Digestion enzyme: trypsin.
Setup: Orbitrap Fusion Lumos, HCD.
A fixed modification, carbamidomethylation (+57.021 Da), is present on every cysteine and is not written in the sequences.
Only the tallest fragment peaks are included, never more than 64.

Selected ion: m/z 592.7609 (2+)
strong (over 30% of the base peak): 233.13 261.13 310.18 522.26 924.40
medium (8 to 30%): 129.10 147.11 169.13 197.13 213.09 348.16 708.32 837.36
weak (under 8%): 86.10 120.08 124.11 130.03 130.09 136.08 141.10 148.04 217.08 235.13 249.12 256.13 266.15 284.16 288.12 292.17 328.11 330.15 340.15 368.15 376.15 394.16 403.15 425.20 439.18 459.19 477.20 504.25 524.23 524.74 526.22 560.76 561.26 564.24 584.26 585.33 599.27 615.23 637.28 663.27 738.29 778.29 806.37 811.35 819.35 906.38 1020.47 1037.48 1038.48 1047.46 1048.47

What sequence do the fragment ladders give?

Precursor m/z = 592.7609, charge = 2+, neutral mass = 1183.507 Da.

The y ladder begins at 19.018 (water plus a proton) and is read from the C-terminus:
y1 147.11: +128.09 = K
y2 310.18: +163.07 = Y
y3 425.20: +115.02 = D
y4 522.26: +97.06 = P
y5 637.28: +115.02 = D
y6 708.32: +71.04 = A
y7 837.36: +129.04 = E
y8 924.40: +87.04 = S
y9 1037.48: +113.08 = L/I
Gap between the last y ion and the whole peptide (MH+): 147.03 = M(+15.99)

b ions in order from the N-terminus, measured from a proton (1.007):
b2 261.13: +260.12 = maybe L/I + M(+15.99), or P + Y; order not shown
b3 348.16: +87.03 = S
b4 477.20: +129.04 = E
b ion 663.27: +186.07 = maybe W, or A + D, or E + G; order not shown

Sequence matched: M[+15.9949]LSEADPDYK (theoretical mass 1183.507 Da). Caveat: nothing in these steps tells L from I.

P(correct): 99%
Labelled peaks: 233.13 a2 | 522.26 y4 | 310.18 y2 | 924.40 y8 | 261.13 b2 | 708.32 y6 | 147.11 y1 | 837.36 y7 | 213.09 int DP | 197.13 b2-CH4SO | 348.16 b3 | 129.10 y1-H2O | 376.15 int PDY | 637.28 y5 | 403.15 int SEAD | 504.25 y4-H2O | 599.27 b6-CH4SO | 136.08 imm Y | 217.08 int SE | 1038.48 y9 isotope | 1037.48 y9 | 284.16 b3-CH4SO | 425.20 y3 | 561.26 parent-CH4SO(2+) isotope | 292.17 y2-H2O | 130.09 y1-NH3 | 328.11 int DPD | 330.15 b3-H2O | 560.76 parent-CH4SO(2+) | 906.38 y8-H2O | 663.27 b6 | 819.35 y7-H2O | 288.12 int SEA | 86.10 imm L/I | 459.19 b4-H2O | 477.20 b4 | 811.35 b8-CH4SO